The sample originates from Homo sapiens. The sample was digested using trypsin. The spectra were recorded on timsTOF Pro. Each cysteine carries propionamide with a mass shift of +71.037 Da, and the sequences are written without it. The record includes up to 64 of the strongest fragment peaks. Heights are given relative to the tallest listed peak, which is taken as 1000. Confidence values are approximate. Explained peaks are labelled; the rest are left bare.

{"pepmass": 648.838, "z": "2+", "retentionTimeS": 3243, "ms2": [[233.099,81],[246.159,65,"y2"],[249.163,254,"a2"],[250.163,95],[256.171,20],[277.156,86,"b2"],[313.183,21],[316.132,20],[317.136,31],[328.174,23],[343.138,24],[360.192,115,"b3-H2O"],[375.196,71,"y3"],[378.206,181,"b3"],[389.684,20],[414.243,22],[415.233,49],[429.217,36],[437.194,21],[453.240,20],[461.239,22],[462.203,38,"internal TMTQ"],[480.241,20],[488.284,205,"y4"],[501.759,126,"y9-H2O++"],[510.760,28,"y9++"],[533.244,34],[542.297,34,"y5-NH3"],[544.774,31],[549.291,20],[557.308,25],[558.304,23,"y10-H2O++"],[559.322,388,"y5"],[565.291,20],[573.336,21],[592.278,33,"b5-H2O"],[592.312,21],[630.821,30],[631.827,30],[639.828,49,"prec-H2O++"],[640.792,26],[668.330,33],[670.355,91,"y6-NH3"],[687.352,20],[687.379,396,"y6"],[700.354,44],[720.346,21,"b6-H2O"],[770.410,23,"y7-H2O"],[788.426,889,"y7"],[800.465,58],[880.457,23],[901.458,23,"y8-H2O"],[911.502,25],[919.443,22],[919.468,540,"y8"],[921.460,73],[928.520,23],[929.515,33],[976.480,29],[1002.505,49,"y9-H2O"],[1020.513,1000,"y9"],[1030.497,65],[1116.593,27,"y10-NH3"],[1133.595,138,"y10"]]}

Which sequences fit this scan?
YLTMTQALEAR - secure, 99%